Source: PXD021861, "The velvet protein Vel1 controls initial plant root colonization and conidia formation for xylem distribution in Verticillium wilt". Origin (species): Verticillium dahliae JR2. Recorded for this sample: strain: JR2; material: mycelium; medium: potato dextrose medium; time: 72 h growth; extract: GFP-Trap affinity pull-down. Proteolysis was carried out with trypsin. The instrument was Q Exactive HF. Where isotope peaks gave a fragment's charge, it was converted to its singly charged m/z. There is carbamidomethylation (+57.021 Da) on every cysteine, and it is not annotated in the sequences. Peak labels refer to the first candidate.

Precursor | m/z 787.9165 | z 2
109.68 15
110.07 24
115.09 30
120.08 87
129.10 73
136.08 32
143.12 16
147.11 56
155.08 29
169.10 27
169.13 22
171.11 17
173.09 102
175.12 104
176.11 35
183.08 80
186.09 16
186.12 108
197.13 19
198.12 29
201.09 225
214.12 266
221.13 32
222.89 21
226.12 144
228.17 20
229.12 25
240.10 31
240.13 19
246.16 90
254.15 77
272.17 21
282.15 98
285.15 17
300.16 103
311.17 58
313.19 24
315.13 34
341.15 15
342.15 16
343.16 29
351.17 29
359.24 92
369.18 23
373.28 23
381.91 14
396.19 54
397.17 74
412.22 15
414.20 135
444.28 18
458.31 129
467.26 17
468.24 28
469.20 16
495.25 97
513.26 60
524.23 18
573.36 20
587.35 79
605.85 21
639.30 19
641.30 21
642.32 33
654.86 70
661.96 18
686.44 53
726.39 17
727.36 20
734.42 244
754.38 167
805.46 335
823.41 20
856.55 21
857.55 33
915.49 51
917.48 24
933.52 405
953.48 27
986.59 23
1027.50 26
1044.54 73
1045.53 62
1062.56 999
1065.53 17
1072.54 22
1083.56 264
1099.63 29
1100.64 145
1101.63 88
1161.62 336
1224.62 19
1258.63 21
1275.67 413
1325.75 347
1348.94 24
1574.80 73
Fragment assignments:
120.08  F immonium
143.12  internal AV-CO
171.11  internal AV
173.09  a2
175.12  y1
183.08  b2-H2O
186.12  internal VN-CO
201.09  b2
214.12  internal VN
229.12  internal VE
246.16  y2
282.15  b3-H2O
285.15  internal AVN
300.16  b3
313.19  internal VNV
343.16  internal NVE
359.24  y3
396.19  b4-H2O
397.17  b4-NH3
414.20  b4
458.31  y4
467.26  y8++
513.26  b5
587.35  y5
642.32  b6
734.42  y6
805.46  y7
933.52  y8
1044.54  y9-H2O
1045.53  y9-NH3
1062.56  y9
1161.62  y10
1258.63  y11-NH3
1275.67  y11
Peptide call: EAVNVEQAFEVIAR, probability 90%
Elemental formula: C69H111N19O23; Precursor mass error: +5.3 ppm; Share of listed intensity explained: 63%; Bond coverage: 12 of 13; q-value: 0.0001; From protein: Ras-related protein Rab7 (BJF96_g1443, A0A2J8D5X3); Residues: 160-173; Protein's organism: Verticillium dahliae